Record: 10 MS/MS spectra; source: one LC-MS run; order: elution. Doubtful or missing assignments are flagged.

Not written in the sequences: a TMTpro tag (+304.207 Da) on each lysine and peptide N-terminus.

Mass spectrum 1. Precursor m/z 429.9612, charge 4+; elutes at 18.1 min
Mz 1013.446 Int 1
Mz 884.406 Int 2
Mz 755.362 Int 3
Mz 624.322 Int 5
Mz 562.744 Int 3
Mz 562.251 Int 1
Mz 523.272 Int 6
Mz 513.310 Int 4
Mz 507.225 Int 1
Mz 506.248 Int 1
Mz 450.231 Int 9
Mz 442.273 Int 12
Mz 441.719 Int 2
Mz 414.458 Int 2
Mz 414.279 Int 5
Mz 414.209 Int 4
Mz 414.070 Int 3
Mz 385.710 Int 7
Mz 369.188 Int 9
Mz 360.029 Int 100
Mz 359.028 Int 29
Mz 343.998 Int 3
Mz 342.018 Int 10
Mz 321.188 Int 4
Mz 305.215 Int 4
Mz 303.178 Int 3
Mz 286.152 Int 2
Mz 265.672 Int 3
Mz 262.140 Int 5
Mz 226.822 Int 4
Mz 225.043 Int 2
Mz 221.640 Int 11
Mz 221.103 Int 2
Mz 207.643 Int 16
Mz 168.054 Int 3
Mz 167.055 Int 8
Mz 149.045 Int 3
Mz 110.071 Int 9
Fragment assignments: none
Proposed peptide: no confident match

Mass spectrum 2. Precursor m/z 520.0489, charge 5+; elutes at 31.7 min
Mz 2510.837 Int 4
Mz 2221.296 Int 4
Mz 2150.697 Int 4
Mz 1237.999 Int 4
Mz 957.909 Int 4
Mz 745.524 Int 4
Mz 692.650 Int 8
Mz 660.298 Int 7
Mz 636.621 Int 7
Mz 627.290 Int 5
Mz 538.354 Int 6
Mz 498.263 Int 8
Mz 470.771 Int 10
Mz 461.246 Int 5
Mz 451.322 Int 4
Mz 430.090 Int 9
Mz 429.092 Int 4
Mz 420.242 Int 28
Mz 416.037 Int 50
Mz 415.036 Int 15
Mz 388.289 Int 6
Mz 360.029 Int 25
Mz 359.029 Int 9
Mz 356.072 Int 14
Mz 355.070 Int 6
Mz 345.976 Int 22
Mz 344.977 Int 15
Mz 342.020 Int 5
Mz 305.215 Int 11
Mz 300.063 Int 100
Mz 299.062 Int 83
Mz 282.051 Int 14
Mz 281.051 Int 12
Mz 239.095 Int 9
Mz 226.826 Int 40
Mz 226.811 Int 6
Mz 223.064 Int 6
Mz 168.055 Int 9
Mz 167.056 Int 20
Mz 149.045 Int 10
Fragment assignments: none
Proposed peptide: unidentified

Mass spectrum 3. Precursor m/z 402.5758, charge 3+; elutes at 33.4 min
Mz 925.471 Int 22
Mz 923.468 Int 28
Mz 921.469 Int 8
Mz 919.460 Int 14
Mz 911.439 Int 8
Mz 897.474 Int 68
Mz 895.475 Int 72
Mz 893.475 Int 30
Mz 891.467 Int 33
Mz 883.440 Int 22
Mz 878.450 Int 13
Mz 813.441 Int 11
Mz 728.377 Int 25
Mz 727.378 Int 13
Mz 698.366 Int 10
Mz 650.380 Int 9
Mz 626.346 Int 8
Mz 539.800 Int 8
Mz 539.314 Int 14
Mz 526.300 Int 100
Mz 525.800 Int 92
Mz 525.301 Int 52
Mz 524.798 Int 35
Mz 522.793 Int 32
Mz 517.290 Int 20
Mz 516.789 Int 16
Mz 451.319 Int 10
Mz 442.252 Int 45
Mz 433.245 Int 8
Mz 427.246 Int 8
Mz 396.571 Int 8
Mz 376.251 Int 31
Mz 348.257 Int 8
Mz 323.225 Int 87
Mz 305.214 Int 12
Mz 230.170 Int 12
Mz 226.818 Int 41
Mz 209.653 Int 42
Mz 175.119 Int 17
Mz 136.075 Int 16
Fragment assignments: none
Proposed peptide: no confident match

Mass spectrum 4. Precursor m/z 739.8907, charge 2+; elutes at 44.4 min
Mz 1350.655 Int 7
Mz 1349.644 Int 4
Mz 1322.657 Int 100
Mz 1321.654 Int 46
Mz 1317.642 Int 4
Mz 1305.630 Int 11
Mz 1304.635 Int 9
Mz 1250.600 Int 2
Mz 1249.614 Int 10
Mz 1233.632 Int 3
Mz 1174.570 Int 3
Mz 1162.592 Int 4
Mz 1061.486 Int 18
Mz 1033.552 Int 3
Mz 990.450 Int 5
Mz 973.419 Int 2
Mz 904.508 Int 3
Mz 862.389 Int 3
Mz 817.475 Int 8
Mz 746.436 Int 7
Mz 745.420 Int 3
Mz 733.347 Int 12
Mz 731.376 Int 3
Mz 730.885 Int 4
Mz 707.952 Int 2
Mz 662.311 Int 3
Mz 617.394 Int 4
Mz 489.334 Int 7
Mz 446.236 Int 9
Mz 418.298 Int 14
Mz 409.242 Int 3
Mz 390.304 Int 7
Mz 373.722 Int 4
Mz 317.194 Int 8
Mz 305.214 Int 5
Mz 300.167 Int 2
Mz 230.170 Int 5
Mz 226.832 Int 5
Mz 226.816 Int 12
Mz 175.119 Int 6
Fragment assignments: y1 175.119 | y3-NH3 300.167 | cleaved tag 305.214 | y3 317.194 | a1 390.304 | b1 418.298 | b2 489.334 | parent-H2O++ 730.885 | parent-NH3++ 731.376 | y9-NH3 973.419 | y9 990.450 | y10 1061.486 | b8 1162.592 | b9 1233.632
Proposed peptide: LATDEEAQAAR
Estimated confidence: 75%
Alternative assignments: none close

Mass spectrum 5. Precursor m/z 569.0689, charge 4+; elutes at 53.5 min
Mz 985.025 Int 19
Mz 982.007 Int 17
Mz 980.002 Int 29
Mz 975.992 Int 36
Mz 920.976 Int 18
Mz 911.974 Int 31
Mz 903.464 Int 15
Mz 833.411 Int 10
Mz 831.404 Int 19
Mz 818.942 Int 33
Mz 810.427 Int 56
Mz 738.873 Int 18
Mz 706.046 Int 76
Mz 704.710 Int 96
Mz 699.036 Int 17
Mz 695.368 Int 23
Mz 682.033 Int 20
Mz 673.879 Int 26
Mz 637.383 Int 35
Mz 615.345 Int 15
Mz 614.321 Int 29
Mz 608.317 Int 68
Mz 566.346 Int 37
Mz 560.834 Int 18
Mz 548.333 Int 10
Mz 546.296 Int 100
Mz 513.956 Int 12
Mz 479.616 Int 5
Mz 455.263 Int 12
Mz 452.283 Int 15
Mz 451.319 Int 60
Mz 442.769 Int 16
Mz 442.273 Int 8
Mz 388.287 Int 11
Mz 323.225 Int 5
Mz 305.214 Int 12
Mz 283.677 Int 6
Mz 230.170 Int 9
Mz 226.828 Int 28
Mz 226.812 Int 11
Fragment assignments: y2++ 283.677 | cleaved tag 305.214 | b4++ 442.769 | y1 451.319 | b1 452.283 | b8+++ 455.263 | b11+++ 546.296 | y2-H2O 548.333 | b6-NH3++ 560.834 | y2 566.346 | b13+++ 608.317 | b2 615.345 | y3 637.383 | b8-NH3++ 673.879 | y10++ 695.368 | b11-NH3++ 810.427 | b11++ 818.942 | b13-NH3++ 903.464 | b13++ 911.974
Proposed peptide: FYLRPRPETGDADK
Estimated confidence: 90%
Alternative assignments: none close
Taxon: Bdellovibrio bacteriovorus

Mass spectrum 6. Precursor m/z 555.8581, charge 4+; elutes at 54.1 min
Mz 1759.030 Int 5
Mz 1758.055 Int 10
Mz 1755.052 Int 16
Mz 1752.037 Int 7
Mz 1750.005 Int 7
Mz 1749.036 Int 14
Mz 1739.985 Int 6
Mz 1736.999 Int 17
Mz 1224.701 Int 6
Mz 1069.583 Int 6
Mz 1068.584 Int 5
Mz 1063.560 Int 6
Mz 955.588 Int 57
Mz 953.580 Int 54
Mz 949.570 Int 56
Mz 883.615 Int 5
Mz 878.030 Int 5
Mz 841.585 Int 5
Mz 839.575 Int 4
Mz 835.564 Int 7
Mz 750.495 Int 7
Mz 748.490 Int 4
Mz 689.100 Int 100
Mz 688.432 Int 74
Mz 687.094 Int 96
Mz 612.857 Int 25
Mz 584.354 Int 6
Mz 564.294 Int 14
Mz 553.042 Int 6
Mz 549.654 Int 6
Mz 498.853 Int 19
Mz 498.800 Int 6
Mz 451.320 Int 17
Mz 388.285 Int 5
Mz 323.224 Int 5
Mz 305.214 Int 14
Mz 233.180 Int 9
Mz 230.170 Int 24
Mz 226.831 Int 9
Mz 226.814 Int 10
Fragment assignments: cleaved tag 305.214 | y1 451.320 | b4++ 498.800 | y3++ 498.853 | y6+++ 553.042 | b3 564.294 | b6++ 612.857 | y2 883.615 | b6 1224.701
Proposed peptide: GSDKLDIKK
Estimated confidence: 80%
Alternative assignments: none close

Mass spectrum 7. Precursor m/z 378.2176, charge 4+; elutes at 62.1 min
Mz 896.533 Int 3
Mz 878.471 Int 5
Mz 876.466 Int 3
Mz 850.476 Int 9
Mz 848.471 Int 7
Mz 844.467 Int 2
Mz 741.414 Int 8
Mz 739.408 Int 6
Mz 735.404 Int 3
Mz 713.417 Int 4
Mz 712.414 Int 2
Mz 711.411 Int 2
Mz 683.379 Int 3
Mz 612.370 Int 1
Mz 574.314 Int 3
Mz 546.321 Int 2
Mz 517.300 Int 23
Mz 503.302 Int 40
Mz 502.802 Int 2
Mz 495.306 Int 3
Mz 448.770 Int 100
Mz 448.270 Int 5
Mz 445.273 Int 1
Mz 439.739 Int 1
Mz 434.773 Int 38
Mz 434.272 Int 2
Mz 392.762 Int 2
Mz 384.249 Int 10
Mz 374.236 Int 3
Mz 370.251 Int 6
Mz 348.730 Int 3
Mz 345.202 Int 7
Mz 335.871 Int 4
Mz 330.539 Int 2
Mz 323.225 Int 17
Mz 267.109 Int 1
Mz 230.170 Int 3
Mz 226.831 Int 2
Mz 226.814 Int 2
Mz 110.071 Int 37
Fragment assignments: none
Proposed peptide: none found

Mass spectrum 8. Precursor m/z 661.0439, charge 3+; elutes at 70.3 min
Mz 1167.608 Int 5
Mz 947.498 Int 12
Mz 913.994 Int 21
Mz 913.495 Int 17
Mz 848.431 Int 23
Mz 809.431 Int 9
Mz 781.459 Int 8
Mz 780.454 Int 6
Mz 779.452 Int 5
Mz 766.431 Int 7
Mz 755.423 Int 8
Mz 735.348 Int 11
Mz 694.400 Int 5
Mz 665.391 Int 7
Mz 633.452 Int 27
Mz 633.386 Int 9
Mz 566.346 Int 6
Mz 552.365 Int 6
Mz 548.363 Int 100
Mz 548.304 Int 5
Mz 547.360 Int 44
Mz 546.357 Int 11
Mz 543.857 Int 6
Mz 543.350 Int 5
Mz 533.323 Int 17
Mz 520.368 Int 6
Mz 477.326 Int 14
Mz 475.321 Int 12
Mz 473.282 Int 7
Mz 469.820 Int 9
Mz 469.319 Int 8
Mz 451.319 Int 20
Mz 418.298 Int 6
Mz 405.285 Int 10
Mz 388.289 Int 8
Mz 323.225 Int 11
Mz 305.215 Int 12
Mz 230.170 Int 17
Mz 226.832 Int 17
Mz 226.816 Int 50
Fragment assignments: none
Proposed peptide: unassigned
A peptide near this m/z would explain some peaks: EEDGIVLIDQDK, 3+, precursor 661.37. Ions: y1 451.319 | y2 566.346 | y3 694.400 | b4 735.348 | y4 809.431 | b5 848.431 | b6 947.498

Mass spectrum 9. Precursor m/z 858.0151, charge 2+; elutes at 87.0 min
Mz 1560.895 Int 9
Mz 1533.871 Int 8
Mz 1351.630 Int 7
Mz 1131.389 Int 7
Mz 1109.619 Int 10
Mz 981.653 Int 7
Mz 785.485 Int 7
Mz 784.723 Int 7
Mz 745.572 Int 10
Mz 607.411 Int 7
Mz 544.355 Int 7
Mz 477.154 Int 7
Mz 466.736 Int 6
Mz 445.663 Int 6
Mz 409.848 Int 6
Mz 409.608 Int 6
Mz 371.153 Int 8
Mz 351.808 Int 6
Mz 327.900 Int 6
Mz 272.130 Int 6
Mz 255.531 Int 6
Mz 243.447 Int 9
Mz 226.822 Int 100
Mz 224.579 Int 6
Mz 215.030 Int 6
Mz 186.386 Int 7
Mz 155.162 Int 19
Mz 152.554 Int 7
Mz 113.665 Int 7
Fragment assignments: none
Proposed peptide: no confident match

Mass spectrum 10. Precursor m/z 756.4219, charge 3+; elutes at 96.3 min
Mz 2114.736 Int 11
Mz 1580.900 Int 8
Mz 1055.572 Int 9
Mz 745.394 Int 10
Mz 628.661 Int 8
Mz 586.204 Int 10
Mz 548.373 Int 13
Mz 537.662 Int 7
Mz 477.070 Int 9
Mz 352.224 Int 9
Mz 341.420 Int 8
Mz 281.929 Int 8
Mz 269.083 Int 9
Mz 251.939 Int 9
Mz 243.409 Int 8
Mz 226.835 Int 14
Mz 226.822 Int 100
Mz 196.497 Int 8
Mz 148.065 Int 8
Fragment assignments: none
Proposed peptide: not identified

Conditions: Species of origin: Bdellovibrio bacteriovorus HD100. Sample conditions: strain: HD100 and K-12 MG1655; material: cell pellet; genotype: wild type; medium: Ca/HEPES buffer. For digestion, trypsin was used. The instrument in this experiment was Orbitrap Fusion Lumos.